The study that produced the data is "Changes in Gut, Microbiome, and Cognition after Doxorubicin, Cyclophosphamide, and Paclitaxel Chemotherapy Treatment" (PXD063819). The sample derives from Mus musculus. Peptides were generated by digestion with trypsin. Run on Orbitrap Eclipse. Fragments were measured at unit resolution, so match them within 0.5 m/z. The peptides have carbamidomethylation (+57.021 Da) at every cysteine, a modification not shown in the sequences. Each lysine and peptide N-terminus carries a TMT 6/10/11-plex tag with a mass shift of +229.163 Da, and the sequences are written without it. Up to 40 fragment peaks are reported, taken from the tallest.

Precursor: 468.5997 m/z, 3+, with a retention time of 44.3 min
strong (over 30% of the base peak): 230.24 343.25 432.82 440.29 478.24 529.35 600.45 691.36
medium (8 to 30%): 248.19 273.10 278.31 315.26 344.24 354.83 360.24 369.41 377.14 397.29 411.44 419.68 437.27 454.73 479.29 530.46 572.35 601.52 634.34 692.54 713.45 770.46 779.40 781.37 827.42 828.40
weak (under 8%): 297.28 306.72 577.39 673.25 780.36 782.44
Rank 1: IWALGGVTSDR
Posterior probability: 99%
PTMs: only the fixed ones
Molecular formula: C60[13C]4H103N16[15N]O18
Theoretical neutral mass: 1402.7772 Da
Explained intensity: 64%
Backbone bonds with an ion: 8 of 10
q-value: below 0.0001
From protein: Calcium-activated chloride channel regulator 1 (Clca1, Q9D7Z6)
Position in protein: 676-686
Taxon: Mus musculus
Neutral mass: 1402.777 Da
Interpreted peaks:
mz,ion
273.10,y2-NH3
315.26,a1
343.25,b1
377.14,y3
478.24,y4
479.29,y4 13C
529.35,b2
530.46,b2 13C
572.35,a3
577.39,y5
600.45,b3
601.52,b3 13C
634.34,y6
673.25,y7-H2O
691.36,y7
692.54,y7 13C
713.45,b4
770.46,b5
827.42,b6
828.40,b6 13C